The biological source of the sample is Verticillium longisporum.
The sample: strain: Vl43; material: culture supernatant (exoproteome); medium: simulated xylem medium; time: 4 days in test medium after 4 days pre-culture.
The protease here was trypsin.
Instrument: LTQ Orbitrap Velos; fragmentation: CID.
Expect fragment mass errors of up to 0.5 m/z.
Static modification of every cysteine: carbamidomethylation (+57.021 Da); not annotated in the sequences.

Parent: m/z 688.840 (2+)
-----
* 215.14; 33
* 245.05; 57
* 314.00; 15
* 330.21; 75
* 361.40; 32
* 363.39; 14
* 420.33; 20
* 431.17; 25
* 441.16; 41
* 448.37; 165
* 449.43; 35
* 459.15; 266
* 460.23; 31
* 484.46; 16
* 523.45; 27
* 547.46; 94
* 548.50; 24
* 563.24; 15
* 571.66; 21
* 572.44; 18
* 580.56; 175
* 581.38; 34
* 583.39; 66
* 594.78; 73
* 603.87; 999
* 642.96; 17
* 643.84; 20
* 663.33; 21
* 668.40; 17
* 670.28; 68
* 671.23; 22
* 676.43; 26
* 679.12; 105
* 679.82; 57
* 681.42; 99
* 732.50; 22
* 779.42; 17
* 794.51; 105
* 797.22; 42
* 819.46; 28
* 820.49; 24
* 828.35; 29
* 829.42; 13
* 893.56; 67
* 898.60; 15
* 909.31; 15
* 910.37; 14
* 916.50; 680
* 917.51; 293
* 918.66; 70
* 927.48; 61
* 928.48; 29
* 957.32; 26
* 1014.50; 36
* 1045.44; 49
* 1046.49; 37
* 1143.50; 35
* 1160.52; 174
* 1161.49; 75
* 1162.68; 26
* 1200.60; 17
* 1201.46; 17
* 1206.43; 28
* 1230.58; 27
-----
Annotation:
- 363.39: y3 +ESK
- 420.33: y4 +G
- 681.42: y6 +TC
- 794.51: y7 +I
- 893.56: y8 +V
- 603.87: y11 2+ +PSE
- 583.39: b6
- 1014.50: b10
- 1143.50: b11 +E
- 1230.58: b12 +S
- 663.33: y6-H2O
Likeliest peptide: GLPSEVITCGESK (confidence 0.99)
Mods: only the fixed ones
Chemical formula: C57H97N15O22S
Calculated monoisotopic mass: 1375.6653 Da
Matched intensity: 30%
Bond coverage: 8 of 12
Neutral mass: 1375.665 Da
Specificity: one end was not made by the enzyme
Order taken from the database: G1-L2, P3-E5, T8-C9